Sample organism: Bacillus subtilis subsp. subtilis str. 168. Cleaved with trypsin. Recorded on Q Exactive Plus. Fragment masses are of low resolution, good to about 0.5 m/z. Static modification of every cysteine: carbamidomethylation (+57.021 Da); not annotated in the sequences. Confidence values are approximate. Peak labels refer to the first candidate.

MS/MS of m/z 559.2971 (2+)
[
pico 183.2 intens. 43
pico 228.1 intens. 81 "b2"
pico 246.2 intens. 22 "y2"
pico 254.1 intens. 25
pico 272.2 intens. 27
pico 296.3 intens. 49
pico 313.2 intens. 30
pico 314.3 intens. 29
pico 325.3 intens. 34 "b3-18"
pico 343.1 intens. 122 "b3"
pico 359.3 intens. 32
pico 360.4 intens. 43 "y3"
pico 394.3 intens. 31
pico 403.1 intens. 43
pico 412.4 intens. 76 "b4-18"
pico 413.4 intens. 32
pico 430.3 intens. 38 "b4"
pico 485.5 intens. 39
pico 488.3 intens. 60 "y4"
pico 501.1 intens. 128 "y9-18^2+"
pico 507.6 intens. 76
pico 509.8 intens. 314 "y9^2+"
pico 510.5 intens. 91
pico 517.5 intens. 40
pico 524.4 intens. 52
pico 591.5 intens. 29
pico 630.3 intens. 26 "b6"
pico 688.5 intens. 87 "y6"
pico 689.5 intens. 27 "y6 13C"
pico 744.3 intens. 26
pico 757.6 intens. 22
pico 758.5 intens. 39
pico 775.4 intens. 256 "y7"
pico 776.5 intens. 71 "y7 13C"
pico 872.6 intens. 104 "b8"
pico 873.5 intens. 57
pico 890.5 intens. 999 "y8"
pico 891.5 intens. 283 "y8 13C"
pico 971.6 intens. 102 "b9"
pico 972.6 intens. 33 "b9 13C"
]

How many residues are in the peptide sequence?
10 amino acid residues.

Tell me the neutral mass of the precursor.
With 1.00728 as the proton mass, (m/z − 1.00728) × 2 = 1116.580 Da.

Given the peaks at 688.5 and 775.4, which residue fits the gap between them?
Subtraction gives 86.9, which matches the residue mass of serine (S) (87.0).

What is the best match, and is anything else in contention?
- VKDSEAQNVK (99%)

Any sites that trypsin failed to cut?
1, C-terminal to K2.

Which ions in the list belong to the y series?
y2, y3, y4, y6, y7, y8 and y9.